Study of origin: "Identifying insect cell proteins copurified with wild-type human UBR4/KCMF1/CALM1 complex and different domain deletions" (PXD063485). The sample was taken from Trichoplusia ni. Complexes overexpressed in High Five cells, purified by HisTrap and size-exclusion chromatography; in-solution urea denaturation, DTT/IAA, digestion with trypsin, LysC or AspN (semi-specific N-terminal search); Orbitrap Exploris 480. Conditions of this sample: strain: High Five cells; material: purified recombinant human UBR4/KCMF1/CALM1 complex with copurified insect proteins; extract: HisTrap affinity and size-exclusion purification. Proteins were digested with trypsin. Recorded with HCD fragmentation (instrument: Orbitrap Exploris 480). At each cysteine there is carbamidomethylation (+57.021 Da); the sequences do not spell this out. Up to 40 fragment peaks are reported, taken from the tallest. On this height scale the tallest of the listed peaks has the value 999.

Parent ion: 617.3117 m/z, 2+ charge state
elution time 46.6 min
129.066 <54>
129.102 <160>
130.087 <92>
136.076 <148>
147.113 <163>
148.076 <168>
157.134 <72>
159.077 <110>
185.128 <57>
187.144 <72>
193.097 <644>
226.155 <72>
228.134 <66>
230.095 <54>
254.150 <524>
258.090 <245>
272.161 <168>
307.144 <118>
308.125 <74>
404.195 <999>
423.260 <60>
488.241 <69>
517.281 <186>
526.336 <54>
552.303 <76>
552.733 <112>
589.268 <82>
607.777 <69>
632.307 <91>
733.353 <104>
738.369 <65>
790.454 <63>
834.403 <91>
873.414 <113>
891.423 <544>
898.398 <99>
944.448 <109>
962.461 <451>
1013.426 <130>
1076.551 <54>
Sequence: GTIAGTTDLPCK (99%)
Chemical formula: C51H88N14O19S
Calculated monoisotopic mass: 1232.6071 Da
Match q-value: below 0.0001
From protein: Glycerol-3-phosphate dehydrogenase (LOC113493170, A0A7E5VEY1)
Location: 357-368
Protein's organism: Trichoplusia ni
Precursor neutral mass: 1232.609 Da
Ions assigned: 147.113 (y1+), 307.144 (y2+), 404.195 (y3+), 517.281 (y4+), 632.307 (y5+), 733.353 (y6+), 834.403 (y7+), 891.423 (y8+), 962.461 (y9+), 159.077 (b2+), 272.161 (b3+), 129.102 (y1-H2O+), 130.087 (y1-NH3+), 873.414 (y8-H2O+), 944.448 (y9-H2O+), 254.150 (b3-H2O+), 129.066 (internal AG), 157.134 (internal IA-CO), 185.128 (internal IA), 230.095 (internal PC-CO), 258.090 (internal PC)